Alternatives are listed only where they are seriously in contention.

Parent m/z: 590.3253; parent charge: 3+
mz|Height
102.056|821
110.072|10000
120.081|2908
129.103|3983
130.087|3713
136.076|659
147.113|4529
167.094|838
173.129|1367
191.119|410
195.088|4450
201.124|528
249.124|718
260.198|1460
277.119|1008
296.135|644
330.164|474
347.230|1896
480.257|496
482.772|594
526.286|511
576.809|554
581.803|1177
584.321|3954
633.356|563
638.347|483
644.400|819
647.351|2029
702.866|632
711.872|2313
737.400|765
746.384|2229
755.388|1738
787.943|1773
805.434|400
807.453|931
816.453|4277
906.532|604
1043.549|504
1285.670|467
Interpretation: HGTALQRSLSELESLK, almost certain
Modifications: none
Theoretical neutral mass: 1767.9479 Da
Mass error: +3.5 ppm
Matched intensity: 85%
Protein match: Oxysterol-binding protein 1 (OSBP, P22059)
Species: Homo sapiens
Stretches of unproven order: A4-L5, Q6-L9, E11-L12
Peak annotations:
ion	m/z
E immonium	102.06
H immonium	110.07
y1-H2O	129.10
y1-NH3	130.09
y1	147.11
a2	167.09
SL-CO internal	173.13
b2	195.09
SL internal	201.12
y2	260.20
b3	296.14
LSE internal	330.16
y3	347.23
b5	480.26
b9(2+)	482.77
b10(2+)	526.29
b11-H2O(2+)	581.80
p-H2O(3+)	584.32
b12-H2O(2+)	638.35
b12(2+)	647.35
b13-H2O(2+)	702.87
b13(2+)	711.87
b14-H2O(2+)	746.38
b14(2+)	755.39
y14(2+)	787.94
y7	805.43
y15-H2O(2+)	807.45
y15(2+)	816.45

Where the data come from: The specimen is from Homo sapiens. The sample: method: Q Exactive, LC-MS/MS. Enzyme: trypsin. Fragmentation type: HCD.